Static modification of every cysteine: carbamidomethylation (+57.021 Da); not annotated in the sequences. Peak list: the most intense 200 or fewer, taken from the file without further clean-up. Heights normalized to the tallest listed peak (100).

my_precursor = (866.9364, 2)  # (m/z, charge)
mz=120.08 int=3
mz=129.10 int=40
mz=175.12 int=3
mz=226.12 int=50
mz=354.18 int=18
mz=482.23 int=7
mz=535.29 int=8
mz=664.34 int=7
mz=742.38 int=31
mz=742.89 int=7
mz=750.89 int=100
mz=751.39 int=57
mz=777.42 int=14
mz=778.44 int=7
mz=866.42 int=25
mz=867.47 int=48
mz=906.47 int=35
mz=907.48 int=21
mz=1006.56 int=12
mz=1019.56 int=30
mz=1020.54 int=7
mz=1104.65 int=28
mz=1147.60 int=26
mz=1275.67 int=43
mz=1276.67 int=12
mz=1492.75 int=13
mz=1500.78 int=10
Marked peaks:
ion	m/z
y_1	175.12
y_5	535.29
y_6	664.34
y_7	777.42
y_8	906.47
y_9	1019.56
y_10	1147.60
y_11	1275.67
y_13	1500.78
y_13^2	750.89
y_13-NH3^2	742.38
internal PQ	226.12
internal PQQ	354.18
internal PQQQ	482.23
Imm-F	120.08
y_13^2 iso1	751.39
y_11 iso1	1276.67
Proposed peptide: MTPQQQLELEAAAFR (99%)
Modified residues: none; Formula: C75H121N21O24S; Calculated mass: 1731.8614 Da; From protein: SMc04008-like domain-containing protein (PP_4633, Q88E35)
Likely also present: IKDEELVEAFTALQK [z=2] - y_7 778.44, y_8 907.48, y_9 1006.56, y_13 1492.75

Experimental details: organism=Pseudomonas putida KT2440. Sample details: strain: PaW85 (KT2440 isogenic); material: whole cells; genotype: truA deletion; medium: M9 glucose + casamino acids; time: mid-log phase. The peptides come from proteins digested with trypsin. The instrument was LTQ Orbitrap XL.